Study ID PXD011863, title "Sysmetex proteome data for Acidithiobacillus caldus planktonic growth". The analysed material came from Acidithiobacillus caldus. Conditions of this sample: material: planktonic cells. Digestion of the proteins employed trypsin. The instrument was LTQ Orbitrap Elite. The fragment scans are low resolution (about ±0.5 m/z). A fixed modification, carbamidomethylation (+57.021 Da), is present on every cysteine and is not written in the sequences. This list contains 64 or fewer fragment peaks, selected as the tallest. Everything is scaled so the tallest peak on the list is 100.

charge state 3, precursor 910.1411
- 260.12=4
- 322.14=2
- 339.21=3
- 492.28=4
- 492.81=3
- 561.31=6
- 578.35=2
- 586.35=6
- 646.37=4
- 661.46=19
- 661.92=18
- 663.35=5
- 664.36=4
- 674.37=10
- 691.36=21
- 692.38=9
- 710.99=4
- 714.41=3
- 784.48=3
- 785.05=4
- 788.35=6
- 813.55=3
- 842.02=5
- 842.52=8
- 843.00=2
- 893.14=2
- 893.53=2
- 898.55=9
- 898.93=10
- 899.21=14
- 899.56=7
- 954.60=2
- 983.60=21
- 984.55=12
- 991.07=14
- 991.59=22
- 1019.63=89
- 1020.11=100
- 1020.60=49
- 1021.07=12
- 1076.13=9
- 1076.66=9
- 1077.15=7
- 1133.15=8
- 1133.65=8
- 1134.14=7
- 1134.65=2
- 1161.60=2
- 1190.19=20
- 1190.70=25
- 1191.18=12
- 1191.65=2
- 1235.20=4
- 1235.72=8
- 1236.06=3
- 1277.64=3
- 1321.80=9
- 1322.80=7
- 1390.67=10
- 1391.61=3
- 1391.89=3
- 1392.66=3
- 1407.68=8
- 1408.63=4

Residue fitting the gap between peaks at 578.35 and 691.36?
It works out to 113.01, which fits leucine or isoleucine (L/I) (residue mass 113.08).

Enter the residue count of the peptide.
Residues: 25.

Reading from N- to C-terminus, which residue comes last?
Lysine, K.

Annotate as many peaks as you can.
y(2) at 260.12; y(6) at 586.35; y(7) at 714.41; y(10) at 983.60; y(10)²⁺ at 492.28; y(13) at 1321.80; y(14)²⁺ at 710.99; y(15)²⁺ at 784.48; y(16)²⁺ at 842.02; y(17)²⁺ at 898.93; y(19)²⁺ at 991.07; y(20)²⁺ at 1019.63; y(21)²⁺ at 1076.13; y(22)²⁺ at 1133.15; y(23)²⁺ at 1190.19; b(4) at 578.35; b(5) at 691.36; b(10) at 1161.60; b(12) at 1407.68; b(23)²⁺ at 1235.20; b(4)-NH3 at 561.31; b(12)-NH3 at 1390.67; a(2) at 322.14; a(5) at 663.35; y(13)²⁺ or y(19)³⁺ at 661.46; b(5)-NH3 or y(20)-H2O³⁺ at 674.37; b(5) iso1 at 692.38; y(10) iso1 at 984.55; y(13) iso1 at 1322.80; b(12)-NH3 iso1 at 1391.61; b(12) iso1 at 1408.63

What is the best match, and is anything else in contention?
WYNNIGGQIDFVPLQPTAKPGGDIK - 99%

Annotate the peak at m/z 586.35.
That peak, m/z 586.35, is y(6): the last 6 residues (PGGDIK), charge 1+.